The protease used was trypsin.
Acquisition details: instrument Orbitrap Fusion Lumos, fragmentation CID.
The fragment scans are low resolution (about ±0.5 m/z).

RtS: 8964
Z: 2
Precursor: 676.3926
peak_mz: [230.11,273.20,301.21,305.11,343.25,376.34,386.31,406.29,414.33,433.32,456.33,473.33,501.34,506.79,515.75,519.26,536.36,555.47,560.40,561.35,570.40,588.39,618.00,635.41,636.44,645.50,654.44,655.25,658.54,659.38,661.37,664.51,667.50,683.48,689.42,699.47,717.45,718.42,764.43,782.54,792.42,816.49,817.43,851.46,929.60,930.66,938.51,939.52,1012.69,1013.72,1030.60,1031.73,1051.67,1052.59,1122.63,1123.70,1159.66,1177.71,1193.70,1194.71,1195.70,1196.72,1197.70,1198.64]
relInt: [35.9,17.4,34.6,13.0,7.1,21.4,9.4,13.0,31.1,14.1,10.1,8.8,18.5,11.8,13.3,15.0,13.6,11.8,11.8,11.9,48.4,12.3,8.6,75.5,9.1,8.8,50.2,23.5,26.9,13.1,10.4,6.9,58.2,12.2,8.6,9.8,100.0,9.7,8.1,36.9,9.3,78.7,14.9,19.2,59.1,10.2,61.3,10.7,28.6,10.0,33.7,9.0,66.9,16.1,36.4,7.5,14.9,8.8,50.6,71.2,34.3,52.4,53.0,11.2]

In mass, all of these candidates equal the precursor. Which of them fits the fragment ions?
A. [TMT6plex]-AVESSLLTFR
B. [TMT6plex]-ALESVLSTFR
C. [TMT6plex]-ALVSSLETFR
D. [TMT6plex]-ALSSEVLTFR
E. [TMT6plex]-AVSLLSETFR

Option D, [TMT6plex]-ALSSEVLTFR. b and y ions that find a matching peak: 7 for A, 7 for B, 8 for C, 15 for D and 7 for E.

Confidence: confident
Marked peaks:
ion	m/z
y4	536.36
y5	635.41
y6	764.43
y7	851.46
y8	938.51
y9	1051.67
b1	301.21
b2	414.33
b3	501.34
b4	588.39
b5	717.45
b6	816.49
b7	929.60
b8	1030.60
b9	1177.71
y3-NH3	406.29
b4-H2O	570.40
b5-H2O	699.47
b8-H2O	1012.69
b9-H2O	1159.66
a1	273.20
a2	386.31
a3	473.33
a4	560.40
a5	689.42
prec-H2O^2	667.50
y5 iso1	636.44
b5 iso1	718.42
b6 iso1	817.43
b7 iso1	930.66
y8 iso1	939.52
b8-H2O iso1	1013.72
b8 iso1	1031.73
y9 iso1	1052.59